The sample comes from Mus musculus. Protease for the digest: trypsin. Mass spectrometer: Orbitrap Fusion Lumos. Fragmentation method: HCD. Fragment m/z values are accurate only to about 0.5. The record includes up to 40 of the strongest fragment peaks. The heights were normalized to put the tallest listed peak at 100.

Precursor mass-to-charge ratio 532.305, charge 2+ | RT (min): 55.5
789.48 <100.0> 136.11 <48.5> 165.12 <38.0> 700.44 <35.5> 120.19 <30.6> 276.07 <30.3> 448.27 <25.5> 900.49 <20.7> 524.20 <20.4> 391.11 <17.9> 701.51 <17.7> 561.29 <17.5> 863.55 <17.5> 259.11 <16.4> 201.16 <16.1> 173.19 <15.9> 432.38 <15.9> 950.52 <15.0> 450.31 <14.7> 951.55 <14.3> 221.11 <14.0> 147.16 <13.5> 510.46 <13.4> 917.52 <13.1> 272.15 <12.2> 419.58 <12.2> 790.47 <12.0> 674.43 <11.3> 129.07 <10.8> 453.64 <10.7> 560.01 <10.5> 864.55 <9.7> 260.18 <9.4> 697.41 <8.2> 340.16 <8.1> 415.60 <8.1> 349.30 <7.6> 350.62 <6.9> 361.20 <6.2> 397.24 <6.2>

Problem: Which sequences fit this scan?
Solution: ISYPELTLK
ID confidence: near certain, 99%
Other candidates: -

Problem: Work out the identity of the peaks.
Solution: 147.16 = y1, 260.18 = y2, 361.20 = y3, 700.44 = y6, 350.62 = y6++, 863.55 = y7, 432.38 = y7++, 950.52 = y8, 201.16 = b2, 917.52 = b8, 129.07 = y1-H2O, 173.19 = a2, 136.11 = immonium Y, 701.51 = y6 isotope, 864.55 = y7 isotope

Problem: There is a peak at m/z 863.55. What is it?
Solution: m/z 863.55, ion y7, the last 7 residues (YPELTLK), charge 1+.

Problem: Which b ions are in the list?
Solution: b2 and b8.

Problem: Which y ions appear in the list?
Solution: y1, y2, y3, y6, y7 and y8.